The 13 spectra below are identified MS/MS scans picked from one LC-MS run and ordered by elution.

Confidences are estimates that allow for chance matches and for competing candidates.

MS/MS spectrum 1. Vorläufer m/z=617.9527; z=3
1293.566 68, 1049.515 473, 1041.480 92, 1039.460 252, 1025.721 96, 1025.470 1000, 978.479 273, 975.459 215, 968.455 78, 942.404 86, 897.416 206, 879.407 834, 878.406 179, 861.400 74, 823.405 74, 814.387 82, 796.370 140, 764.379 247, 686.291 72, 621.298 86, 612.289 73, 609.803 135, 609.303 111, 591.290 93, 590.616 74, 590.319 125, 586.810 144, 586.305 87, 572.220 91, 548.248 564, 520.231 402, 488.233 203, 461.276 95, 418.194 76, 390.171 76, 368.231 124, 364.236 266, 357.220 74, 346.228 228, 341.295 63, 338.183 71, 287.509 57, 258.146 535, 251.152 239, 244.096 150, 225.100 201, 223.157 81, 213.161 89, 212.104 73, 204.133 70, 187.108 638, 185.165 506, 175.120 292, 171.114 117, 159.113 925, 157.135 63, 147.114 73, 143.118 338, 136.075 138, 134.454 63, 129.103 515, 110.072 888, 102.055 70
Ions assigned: 102.055 [imm E], 110.072 [imm H], 136.075 [imm Y], 175.120 [y1], 225.100 [b2], 488.233 [y9-CH4SO++], 520.231 [y9++], 572.220 [b5], 612.289 [b11-H2O++], 621.298 [b11++], 796.370 [b7-NH3], 814.387 [y14++], 878.406 [y8-CH4SO], 942.404 [y8], 975.459 [y9-CH4SO], 1039.460 [y9]
Proposed peptide: HSAM[Oxidation]ELKPPSM[Oxidation]ASYDR (0.90)
Theoretical neutral mass: 1850.8291 Da
Matched intensity: 24%
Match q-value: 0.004
Taxon: Saccharomyces cerevisiae

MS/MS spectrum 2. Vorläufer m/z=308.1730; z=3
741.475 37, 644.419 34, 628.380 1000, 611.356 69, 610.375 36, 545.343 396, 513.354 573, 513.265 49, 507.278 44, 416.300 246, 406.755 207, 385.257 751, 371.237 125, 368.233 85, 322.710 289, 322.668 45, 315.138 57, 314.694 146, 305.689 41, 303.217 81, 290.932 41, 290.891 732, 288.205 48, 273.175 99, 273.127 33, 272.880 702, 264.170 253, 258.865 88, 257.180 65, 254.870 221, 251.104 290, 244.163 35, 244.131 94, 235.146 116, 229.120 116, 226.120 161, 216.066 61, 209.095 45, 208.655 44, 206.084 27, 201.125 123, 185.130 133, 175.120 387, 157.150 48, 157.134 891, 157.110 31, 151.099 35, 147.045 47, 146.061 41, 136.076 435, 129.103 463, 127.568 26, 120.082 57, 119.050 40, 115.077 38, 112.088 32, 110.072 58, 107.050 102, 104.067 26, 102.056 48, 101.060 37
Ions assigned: 102.056 [imm E], 112.088 [imm R-NH3], 136.076 [imm Y], 157.110 [y1-H2O], 175.120 [y1], 208.655 [y3++], 251.104 [a2], 264.170 [y4-H2O++], 273.175 [y4++], 303.217 [y2], 322.710 [y5++], 416.300 [y3], 545.343 [y4], 644.419 [y5]
Proposed peptide: DYVELKR (0.99)
Theoretical neutral mass: 921.4920 Da
Matched intensity: 25%
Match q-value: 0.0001
Taxon: Saccharomyces cerevisiae

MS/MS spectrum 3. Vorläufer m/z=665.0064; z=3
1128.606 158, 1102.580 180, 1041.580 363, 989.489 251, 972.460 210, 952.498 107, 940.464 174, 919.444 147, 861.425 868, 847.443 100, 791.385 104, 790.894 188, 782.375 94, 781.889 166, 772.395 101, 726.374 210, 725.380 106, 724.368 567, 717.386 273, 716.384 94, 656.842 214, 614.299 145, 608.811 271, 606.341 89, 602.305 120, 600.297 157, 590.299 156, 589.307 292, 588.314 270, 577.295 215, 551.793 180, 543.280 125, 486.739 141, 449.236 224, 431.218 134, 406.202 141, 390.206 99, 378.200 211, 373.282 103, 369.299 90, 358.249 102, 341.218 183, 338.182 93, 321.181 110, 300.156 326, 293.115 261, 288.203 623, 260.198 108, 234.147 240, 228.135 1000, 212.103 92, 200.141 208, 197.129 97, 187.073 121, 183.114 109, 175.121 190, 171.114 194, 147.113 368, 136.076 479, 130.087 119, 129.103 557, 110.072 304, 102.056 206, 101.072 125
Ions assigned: 102.056 [imm E], 110.072 [imm H], 171.114 [b2], 175.121 [y1], 288.203 [y2], 300.156 [b3], 589.307 [y5], 717.386 [y6], 726.374 [y13++], 781.889 [y14-H2O++], 782.375 [y14-NH3++], 790.894 [y14++], 847.443 [y15++], 940.464 [y17++], 1041.580 [y9], 1128.606 [y10]
Proposed peptide: LGEIEEGHSPNIKGEDLR (0.99)
Theoretical neutral mass: 1991.9912 Da
Matched intensity: 27%
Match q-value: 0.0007
Taxon: Saccharomyces cerevisiae

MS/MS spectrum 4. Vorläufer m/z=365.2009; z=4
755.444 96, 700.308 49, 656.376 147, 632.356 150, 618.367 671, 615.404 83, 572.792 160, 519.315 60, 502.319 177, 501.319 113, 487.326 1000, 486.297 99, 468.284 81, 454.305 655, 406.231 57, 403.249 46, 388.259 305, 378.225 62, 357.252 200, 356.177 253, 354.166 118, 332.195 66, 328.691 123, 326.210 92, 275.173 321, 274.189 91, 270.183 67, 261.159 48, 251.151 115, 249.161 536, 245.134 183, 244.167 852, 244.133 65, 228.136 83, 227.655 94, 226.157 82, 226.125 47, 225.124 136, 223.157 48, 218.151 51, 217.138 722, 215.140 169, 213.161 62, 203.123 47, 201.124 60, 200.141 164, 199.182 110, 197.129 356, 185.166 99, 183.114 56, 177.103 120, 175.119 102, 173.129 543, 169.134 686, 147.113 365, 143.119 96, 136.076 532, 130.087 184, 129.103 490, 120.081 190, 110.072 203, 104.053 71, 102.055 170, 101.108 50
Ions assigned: 101.108 [imm K], 110.072 [imm H], 120.081 [imm F], 129.103 [y1-H2O], 130.087 [y1-NH3], 147.113 [y1], 173.129 [a2], 183.114 [b2-H2O], 201.124 [b2], 244.133 [y2-NH3], 261.159 [y2], 332.195 [y3], 572.792 [y10++]
Proposed peptide: LSIGFDKDHIANK (0.90)
Theoretical neutral mass: 1456.7674 Da
Matched intensity: 19%
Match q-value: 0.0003
Taxon: Saccharomyces cerevisiae

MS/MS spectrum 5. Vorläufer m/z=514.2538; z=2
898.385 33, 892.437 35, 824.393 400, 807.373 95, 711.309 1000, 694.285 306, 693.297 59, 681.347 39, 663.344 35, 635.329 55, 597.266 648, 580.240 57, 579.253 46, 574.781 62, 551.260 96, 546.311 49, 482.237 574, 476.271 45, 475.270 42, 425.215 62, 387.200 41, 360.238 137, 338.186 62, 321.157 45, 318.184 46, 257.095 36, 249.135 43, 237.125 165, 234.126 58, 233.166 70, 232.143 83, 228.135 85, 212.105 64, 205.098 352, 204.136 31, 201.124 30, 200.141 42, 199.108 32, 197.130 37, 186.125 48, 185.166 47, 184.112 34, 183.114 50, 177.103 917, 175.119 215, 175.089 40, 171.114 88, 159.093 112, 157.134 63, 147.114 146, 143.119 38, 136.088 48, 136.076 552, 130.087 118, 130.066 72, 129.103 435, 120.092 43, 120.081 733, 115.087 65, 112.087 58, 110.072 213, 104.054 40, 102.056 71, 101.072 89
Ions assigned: 112.087 [imm R-NH3], 120.081 [imm F], 136.076 [imm Y], 175.119 [y1], 177.103 [a2], 205.098 [b2], 318.184 [b3], 321.157 [y2-NH3], 338.186 [y2], 425.215 [y3], 482.237 [y4], 579.253 [y5-NH3], 693.297 [y6-NH3]
Proposed peptide: GFLNNGSYR (0.99)
Theoretical neutral mass: 1026.4883 Da
Matched intensity: 39%
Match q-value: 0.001
Taxon: Saccharomyces cerevisiae

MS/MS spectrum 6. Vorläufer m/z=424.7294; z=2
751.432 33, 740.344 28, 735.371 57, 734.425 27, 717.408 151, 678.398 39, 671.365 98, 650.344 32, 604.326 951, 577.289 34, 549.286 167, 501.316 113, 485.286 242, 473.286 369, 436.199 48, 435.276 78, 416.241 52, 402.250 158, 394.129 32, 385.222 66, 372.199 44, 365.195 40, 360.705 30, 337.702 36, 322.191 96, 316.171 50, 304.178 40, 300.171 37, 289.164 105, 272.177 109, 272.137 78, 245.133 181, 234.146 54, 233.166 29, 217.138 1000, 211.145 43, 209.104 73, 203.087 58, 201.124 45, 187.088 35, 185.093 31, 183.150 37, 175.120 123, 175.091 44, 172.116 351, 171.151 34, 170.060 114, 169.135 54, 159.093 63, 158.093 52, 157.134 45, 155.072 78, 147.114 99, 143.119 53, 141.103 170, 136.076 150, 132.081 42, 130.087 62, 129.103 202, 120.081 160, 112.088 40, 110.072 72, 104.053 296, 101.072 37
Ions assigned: 104.053 [imm M], 112.088 [imm R-NH3], 158.093 [y1-NH3], 175.091 [internal-MA-CO], 175.120 [y1], 203.087 [internal-MA], 217.138 [a2], 245.133 [b2], 272.137 [y3-NH3], 289.164 [y3], 316.171 [internal-IMA], 385.222 [y4-NH3], 402.250 [y4], 473.286 [y5], 604.326 [y6], 717.408 [y7]
Proposed peptide: MIMALGGR (0.99)
Theoretical neutral mass: 847.4408 Da
Matched intensity: 51%
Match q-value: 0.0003
Taxon: Saccharomyces cerevisiae

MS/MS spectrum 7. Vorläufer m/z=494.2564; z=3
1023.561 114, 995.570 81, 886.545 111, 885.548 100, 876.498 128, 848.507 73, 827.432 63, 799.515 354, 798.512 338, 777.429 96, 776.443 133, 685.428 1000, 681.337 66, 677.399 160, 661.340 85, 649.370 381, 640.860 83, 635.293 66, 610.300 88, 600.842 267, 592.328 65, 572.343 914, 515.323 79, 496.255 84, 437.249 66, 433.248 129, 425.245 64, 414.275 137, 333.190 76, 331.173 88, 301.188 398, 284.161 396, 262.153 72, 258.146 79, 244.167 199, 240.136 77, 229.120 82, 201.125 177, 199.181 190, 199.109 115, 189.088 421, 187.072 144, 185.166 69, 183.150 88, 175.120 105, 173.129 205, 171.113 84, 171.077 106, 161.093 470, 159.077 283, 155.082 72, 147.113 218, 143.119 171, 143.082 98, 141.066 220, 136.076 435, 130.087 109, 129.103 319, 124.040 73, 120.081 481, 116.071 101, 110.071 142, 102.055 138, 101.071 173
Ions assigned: 101.071 [imm Q], 120.081 [imm F], 136.076 [imm Y], 175.120 [y1], 262.153 [y2], 333.190 [y3], 496.255 [y4], 610.300 [y5], 681.337 [y6]
Proposed peptide: VPLNTFQANYASR (0.90)
Theoretical neutral mass: 1479.7470 Da
Matched intensity: 13%
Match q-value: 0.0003
Taxon: Saccharomyces cerevisiae

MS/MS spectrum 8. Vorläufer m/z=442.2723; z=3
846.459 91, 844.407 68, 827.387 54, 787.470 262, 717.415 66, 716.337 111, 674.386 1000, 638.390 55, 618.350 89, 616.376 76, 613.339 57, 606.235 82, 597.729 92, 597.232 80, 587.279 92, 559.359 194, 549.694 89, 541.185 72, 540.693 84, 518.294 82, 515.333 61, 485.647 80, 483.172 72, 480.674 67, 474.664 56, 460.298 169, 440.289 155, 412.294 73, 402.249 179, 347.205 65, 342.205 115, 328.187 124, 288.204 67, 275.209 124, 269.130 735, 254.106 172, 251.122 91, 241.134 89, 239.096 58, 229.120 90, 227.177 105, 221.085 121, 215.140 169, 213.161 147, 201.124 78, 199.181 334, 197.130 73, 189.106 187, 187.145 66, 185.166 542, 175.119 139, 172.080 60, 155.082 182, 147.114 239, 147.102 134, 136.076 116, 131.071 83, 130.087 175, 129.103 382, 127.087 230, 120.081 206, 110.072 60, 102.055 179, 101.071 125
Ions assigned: 102.055 [imm E], 175.119 [y1], 402.249 [y3], 412.294 [b4], 515.333 [y4], 616.376 [y5], 638.390 [b6]
Proposed peptide: KGILPEATIINR (0.90)
Theoretical neutral mass: 1323.7874 Da
Matched intensity: 8%
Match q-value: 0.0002
Taxon: Saccharomyces cerevisiae

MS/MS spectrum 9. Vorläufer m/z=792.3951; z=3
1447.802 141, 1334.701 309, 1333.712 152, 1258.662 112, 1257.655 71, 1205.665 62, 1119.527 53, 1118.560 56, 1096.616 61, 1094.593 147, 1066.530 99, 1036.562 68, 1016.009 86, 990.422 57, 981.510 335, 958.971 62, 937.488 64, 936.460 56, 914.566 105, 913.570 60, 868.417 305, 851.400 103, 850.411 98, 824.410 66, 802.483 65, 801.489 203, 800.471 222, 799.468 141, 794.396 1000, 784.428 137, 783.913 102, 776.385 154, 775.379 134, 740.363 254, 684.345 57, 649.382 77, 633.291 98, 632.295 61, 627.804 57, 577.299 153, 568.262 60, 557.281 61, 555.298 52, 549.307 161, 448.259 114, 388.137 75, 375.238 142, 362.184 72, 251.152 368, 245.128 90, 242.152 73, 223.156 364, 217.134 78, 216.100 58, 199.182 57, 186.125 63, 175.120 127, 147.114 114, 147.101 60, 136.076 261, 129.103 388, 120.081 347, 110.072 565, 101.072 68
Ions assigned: 101.072 [imm Q], 120.081 [imm F], 136.076 [imm Y], 175.120 [y1], 217.134 [a2], 245.128 [b2], 375.238 [y3], 577.299 [y5], 632.295 [b11-H2O++], 740.363 [y6], 850.411 [y7-H2O], 851.400 [y7-NH3], 868.417 [y7], 981.510 [y8], 990.422 [b9], 1094.593 [y9], 1257.655 [y10]
Proposed peptide: FPTNTAQDDKYIIQYSDISR (0.99)
Theoretical neutral mass: 2374.1441 Da
Matched intensity: 29%
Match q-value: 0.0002
Taxon: Saccharomyces cerevisiae

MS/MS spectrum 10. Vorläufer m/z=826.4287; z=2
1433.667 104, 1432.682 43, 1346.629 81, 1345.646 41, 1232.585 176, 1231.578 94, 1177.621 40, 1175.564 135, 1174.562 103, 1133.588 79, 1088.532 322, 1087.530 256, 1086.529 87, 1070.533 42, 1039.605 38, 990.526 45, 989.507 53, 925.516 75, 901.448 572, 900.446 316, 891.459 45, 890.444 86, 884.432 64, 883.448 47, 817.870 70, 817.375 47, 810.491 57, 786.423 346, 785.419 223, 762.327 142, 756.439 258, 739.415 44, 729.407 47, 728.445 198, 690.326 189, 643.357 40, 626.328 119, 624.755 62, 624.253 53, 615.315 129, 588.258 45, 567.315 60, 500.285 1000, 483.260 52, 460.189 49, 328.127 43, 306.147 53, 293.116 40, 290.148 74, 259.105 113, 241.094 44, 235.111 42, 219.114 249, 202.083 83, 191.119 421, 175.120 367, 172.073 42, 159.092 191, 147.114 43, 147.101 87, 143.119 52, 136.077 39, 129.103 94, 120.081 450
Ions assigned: 136.077 [imm Y], 175.120 [y1], 293.116 [b2], 626.328 [y6-CH4SO], 690.326 [y6], 739.415 [y7-CH4SO], 890.444 [y8], 925.516 [y9-CH4SO], 989.507 [y9]
Proposed peptide: EYVSALVSIPSPM[Oxidation]SR (0.90)
Theoretical neutral mass: 1650.8287 Da
Matched intensity: 12%
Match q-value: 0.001
Taxon: Saccharomyces cerevisiae

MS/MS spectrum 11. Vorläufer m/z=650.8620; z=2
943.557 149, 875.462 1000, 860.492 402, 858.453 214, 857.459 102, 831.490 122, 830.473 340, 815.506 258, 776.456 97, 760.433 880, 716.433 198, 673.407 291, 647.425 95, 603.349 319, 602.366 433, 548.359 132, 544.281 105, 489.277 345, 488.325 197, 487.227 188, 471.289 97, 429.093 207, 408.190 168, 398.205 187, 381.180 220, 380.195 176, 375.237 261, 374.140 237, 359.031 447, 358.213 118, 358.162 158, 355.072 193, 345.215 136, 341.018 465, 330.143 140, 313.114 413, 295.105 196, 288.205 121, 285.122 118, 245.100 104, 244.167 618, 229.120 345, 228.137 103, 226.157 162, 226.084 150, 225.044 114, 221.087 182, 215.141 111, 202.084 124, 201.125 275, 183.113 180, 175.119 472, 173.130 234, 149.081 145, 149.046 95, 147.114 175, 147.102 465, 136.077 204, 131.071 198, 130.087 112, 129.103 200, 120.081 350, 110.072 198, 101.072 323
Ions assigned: 175.119 [y1], 201.125 [a2], 229.120 [b2], 288.205 [y2], 358.162 [b3], 358.213 [y3-NH3], 375.237 [y3], 471.289 [y4-NH3], 488.325 [y4], 603.349 [y5], 716.433 [y6], 830.473 [y7], 943.557 [y8]
Proposed peptide: LDELNIDLSLR (0.99)
Theoretical neutral mass: 1299.7034 Da
Matched intensity: 20%
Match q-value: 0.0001
Taxon: Saccharomyces cerevisiae

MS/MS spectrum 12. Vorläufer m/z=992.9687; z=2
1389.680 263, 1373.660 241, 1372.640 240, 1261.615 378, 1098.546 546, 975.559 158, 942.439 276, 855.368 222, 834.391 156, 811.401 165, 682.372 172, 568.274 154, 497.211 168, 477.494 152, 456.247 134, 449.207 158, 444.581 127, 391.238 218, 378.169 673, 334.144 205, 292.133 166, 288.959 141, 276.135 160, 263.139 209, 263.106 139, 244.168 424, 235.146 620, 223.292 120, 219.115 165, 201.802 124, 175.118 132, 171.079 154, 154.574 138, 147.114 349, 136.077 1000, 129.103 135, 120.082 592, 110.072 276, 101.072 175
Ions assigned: 101.072 [imm Q], 120.082 [imm F], 129.103 [y1-H2O], 136.077 [imm Y], 147.114 [y1], 219.115 [internal-AF], 235.146 [a2], 244.168 [y2], 263.139 [b2], 276.135 [internal-FQ], 292.133 [internal-QY], 334.144 [internal-DAF], 378.169 [b3], 391.238 [y3], 449.207 [b4], 682.372 [y5], 811.401 [y6], 942.439 [y7], 1098.546 [y9], 1261.615 [y10], 1372.640 [y11-NH3], 1389.680 [y11]
Proposed peptide: YVDAFQYGVMEYQFPK (0.99)
Theoretical neutral mass: 1983.9077 Da
Matched intensity: 73%
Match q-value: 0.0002
Taxon: Saccharomyces cerevisiae

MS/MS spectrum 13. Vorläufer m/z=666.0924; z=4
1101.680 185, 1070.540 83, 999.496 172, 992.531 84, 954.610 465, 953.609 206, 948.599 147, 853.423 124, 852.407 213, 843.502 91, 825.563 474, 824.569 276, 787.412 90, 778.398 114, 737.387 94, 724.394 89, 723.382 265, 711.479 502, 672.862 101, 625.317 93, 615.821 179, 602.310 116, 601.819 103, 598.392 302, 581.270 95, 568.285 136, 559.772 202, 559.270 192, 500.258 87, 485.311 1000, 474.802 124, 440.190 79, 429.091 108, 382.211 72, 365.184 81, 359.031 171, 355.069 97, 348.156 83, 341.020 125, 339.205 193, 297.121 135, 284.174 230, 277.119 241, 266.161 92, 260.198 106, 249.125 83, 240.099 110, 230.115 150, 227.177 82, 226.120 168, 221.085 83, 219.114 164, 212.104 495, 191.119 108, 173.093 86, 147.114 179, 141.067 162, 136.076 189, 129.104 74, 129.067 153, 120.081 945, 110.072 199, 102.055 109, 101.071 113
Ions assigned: 101.071 [a1], 102.055 [imm E], 110.072 [imm H], 120.081 [imm F], 129.104 [y1-H2O], 136.076 [imm Y], 147.114 [y1], 240.099 [b2-NH3], 284.174 [y2], 297.121 [b3-NH3], 348.156 [internal-AFE], 500.258 [y7++], 559.270 [b10-H2O++], 559.772 [b10-NH3++], 568.285 [b10++], 615.821 [b11-H2O++], 672.862 [b12-NH3++], 723.382 [y5], 737.387 [b7-H2O], 787.412 [b14-H2O++], 999.496 [y7], 1070.540 [y8]
Proposed peptide: QQGLQLSHDQIIETAFEYYIHK (0.90)
Theoretical neutral mass: 2660.3235 Da
Matched intensity: 33%
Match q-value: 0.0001
Taxon: Saccharomyces cerevisiae

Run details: Sample from Saccharomyces cerevisiae. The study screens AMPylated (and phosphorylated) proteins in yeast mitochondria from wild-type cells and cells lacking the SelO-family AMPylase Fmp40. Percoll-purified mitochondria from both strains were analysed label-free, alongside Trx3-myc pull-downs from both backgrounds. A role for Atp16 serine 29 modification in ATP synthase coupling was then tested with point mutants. Proteolytic enzyme: trypsin. Fragmentation = HCD.